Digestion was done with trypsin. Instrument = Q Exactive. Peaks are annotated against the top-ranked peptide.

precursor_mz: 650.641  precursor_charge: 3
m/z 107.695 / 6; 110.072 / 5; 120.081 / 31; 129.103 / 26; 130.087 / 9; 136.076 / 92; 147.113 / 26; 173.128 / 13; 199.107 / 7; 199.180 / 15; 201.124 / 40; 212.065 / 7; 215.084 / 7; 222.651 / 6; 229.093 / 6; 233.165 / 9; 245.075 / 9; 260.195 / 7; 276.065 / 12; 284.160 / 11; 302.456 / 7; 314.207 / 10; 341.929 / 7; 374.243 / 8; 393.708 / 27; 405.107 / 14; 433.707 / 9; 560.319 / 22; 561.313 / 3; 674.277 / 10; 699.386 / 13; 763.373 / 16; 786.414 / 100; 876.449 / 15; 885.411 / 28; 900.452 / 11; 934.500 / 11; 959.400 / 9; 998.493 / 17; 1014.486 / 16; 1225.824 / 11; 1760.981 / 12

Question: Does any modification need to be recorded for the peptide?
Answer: Yes, it is modified: carbamidomethylation on C2.

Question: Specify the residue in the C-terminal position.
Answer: Lysine [K].

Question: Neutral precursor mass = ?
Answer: Subtract 1.00728 from the m/z and multiply the result by 3: 1948.901 Da.

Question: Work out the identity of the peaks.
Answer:
- 129.103: y1-H2O
- 130.087: y1-NH3
- 136.076: imm Y
- 147.113: y1
- 229.093: int NN
- 245.075: int DE
- 260.195: y2
- 276.065: int C[Carbamidomethyl]D
- 374.243: y3
- 393.708: y6++
- 405.107: int C[Carbamidomethyl]DE
- 560.319: y4
- 674.277: b6
- 786.414: y6
- 900.452: y7
- 1014.486: y8

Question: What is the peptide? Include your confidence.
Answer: VC[Carbamidomethyl]DELGYVNNPEWNLK
Chance of being right: 0.99
Not ruled out: none in contention

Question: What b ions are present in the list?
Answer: b6.

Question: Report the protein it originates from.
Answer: Male fertility factor kl3 (kl-3, A8Y5B7), residues 2201 to 2216.

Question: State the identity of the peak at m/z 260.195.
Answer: The peak at m/z 260.195 is y2: the last 2 residues (LK), charge 1+.